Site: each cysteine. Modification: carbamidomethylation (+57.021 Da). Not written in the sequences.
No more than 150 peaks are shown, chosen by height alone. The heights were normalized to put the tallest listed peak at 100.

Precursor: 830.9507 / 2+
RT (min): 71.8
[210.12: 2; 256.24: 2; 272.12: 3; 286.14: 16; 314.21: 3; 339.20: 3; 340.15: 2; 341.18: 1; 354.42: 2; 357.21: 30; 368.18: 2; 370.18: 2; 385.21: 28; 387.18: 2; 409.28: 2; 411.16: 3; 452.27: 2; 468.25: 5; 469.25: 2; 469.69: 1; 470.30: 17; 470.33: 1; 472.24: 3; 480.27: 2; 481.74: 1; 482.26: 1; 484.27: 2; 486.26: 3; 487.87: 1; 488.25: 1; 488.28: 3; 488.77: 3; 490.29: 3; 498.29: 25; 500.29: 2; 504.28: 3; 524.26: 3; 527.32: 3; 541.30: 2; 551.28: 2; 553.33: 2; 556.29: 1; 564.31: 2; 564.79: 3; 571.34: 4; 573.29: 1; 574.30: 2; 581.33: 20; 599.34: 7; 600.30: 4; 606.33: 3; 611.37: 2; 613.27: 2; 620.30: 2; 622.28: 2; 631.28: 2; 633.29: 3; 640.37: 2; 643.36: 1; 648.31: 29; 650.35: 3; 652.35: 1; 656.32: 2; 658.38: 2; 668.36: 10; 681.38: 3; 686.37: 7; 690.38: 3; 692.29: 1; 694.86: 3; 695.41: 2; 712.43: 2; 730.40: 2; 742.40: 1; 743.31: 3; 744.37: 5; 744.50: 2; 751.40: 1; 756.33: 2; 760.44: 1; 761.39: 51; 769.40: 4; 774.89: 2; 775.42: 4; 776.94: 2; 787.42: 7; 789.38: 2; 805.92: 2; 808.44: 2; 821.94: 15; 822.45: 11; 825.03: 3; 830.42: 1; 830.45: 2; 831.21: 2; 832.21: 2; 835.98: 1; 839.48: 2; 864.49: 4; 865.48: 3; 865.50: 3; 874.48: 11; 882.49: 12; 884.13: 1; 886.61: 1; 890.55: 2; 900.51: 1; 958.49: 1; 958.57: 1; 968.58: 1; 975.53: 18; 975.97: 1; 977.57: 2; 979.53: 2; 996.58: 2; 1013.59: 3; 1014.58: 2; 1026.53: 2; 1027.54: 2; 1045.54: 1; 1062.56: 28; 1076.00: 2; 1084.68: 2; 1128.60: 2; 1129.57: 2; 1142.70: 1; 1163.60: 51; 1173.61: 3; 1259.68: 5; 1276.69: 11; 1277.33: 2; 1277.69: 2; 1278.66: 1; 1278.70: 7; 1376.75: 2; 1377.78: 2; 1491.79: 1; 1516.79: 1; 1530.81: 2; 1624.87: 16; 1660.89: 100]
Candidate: IGDVLTSTIICNNLK (confidence 0.99)
Molecular formula: C71H125N19O24S
Theoretical neutral mass: 1659.8866 Da
Matched intensity: 70%
Bond coverage: 9 of 14
Protein: Heptosyltransferase-2 (SAMN05444388_105265, A0A1M5P7M6)
Protein's organism: Flavobacterium johnsoniae
Measured neutral mass: 1659.887 Da
Stretches of unproven order: I1-D3, N12-K15
Assigned peaks: 272.12 int GDV; 286.14 b3; 314.21 int VLT; 357.21 y3-NH3; 385.21 b4; 470.30 a5; 488.25 int TIIC; 488.28 y4; 498.29 b5; 581.33 b6-H2O; 599.34 b6; 631.28 y5-NH3; 648.31 y5; 668.36 b7-H2O; 686.37 b7; 744.37 y6-NH3; 761.39 y6; 769.40 b8-H2O; 787.42 b8; 821.94 prec-H2O(2+); 822.45 prec-H2O(2+) iso1; 874.48 y7; 882.49 b9-H2O; 900.51 b9; 958.49 y8-NH3; 975.53 y8; 1013.59 b10; 1045.54 y9-NH3; 1062.56 y9; 1163.60 y10; 1173.61 b11; 1259.68 y11-NH3; 1276.69 y11; 1277.69 y11 iso1; 1660.89 prec

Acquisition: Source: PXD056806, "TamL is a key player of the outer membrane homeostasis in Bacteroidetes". The sample was sourced from Flavobacterium johnsoniae. Sample details: medium: CYE medium. Protease used: trypsin. Spectra from timsTOF Pro.